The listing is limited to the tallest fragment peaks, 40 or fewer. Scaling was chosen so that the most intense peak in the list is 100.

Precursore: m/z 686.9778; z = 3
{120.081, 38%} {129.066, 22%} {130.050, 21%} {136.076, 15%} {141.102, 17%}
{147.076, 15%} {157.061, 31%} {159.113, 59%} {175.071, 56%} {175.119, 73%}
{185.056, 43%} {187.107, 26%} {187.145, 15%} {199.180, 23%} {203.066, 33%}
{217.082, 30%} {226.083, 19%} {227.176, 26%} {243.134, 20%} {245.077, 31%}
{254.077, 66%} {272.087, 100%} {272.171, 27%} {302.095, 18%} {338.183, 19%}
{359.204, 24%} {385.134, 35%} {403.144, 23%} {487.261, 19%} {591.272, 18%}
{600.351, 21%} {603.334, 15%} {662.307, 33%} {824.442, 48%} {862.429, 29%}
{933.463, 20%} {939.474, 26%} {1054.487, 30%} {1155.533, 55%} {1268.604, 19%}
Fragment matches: 175.119 y1 +R | 272.171 y2 +P | 359.204 y3 +S | 487.261 y4 +Q | 600.351 y5 +L | 824.442 y7 +HS | 939.474 y8 +D | 1054.487 y9 +D | 1155.533 y10 +T | 1268.604 y11 +I | 203.066 b2 +DS | 185.056 b2-18 | 272.087 b3-18 | 175.071 a2 | 159.113 SV-28 internal | 187.107 SV internal | 217.082 TD internal | 245.077 DE internal | 338.183 HSL internal | 403.144 DEGT internal
Suggested sequence: DSSVDEGTITDDHSLQSPR - confident, 99%
Mods: none; Mass error: -1.1 ppm; Matched intensity: 61%; Bonds covered: 11 of 18; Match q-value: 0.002; Protein match: SH3 domain-containing protein (KXV57_007035, A0A9P8ST15); Residues: 776-794; Organism: Aspergillus fumigatus; Measured neutral mass: 2057.912 Da

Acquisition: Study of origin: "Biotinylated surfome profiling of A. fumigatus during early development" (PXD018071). Taxonomy: Aspergillus fumigatus CEA10. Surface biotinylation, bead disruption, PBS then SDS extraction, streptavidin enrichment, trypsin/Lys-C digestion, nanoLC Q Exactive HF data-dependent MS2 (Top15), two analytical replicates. Conditions of this sample: strain: CEA10; extract: SDS buffer extract. Digestion of the proteins employed trypsin. Instrument for these spectra: Q Exactive HF.